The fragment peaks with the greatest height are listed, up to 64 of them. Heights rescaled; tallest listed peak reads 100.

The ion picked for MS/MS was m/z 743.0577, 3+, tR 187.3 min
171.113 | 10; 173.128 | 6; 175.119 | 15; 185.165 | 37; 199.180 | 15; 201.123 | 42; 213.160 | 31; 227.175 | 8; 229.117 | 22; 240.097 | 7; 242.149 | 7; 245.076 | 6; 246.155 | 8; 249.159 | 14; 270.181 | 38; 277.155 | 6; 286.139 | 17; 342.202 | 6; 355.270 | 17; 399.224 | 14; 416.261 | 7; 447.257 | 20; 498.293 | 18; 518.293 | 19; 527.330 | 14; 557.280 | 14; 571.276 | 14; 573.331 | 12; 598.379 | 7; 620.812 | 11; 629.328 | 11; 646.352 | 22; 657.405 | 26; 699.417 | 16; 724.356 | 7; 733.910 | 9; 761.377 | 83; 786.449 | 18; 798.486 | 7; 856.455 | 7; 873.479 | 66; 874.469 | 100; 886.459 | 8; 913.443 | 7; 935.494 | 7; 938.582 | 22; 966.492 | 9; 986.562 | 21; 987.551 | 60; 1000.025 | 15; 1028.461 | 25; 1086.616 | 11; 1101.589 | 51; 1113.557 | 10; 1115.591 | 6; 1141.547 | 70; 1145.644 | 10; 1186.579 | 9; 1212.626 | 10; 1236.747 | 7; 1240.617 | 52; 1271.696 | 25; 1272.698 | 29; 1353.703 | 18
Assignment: DLGGIERDDGLVLLDQAGGSVK (99%)
Molecular formula: C94H159N27O35
Calculated monoisotopic mass: 2226.1492 Da
Precursor error: +0.9 ppm
Intensity explained: 61%
Bonds covered: 11 of 21
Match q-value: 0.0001
Measured neutral mass: 2226.151 Da
What each peak is: y5+ 447.257 | y6+ 518.293 | y7+ 646.352 | y8+ 761.377 | y9+ 874.469 | y10+ 987.551 | y11+ 1086.616 | y17++ 886.459 | y20++ 1000.025 | b2+ 229.117 | b3+ 286.139 | b10+ 1028.461 | b11+ 1141.547 | b11++ 571.276 | b12+ 1240.617 | b12++ 620.812 | b13+ 1353.703 | y7-NH3+ 629.328 | y9-H2O+ 856.455 | b7-NH3+ 724.356 | a2+ 201.123 | a11+ 1113.557 | a12+ 1212.626 | int. LG 171.113 | int. LV-CO 185.165 | int. LL-CO 199.180 | int. LV 213.160 | int. LL 227.175 | int. GLV 270.181 | int. LLD 342.202

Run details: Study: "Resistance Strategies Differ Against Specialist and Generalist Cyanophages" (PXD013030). The digesting enzyme was trypsin. The peptide ions were fragmented by HCD; the mass spectrometer was Q Exactive.